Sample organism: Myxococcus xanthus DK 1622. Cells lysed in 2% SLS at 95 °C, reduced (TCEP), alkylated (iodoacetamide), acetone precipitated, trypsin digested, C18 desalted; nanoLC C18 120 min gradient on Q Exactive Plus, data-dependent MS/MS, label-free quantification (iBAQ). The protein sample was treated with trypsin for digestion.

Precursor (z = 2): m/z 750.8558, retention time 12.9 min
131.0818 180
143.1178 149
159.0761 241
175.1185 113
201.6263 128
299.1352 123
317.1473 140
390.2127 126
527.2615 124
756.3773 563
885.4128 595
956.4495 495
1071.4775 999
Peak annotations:
  175.1185 y1+ +R
  390.2127 y3+ +SQ
  527.2615 y4+ +H
  756.3773 y7+ +GAT
  885.4128 y8+ +E
  956.4495 y9+ +A
  1071.4775 y10+ +D
  159.0761 b2+ +SA
  317.1473 b4+ +TG
  299.1352 b4-H2O+
  131.0818 a2+
Putative peptide: SATGLDAEGATHSQR - confident
PTMs: none | Calculated mass: 1499.6964 Da | Mass error: +0.4 ppm | Intensity explained: 93% | Bonds covered: 9 of 14 | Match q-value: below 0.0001 | Source protein: Non-ribosomal peptide synthase/polyketide synthase Ta1 (MXAN_3935, Q1D5F8) | Protein's organism: Myxococcus xanthus | Measured neutral mass: 1499.697 Da | Order not fixed by the main ion series: S1-A2, T3-G4, G9-T11, S13-Q14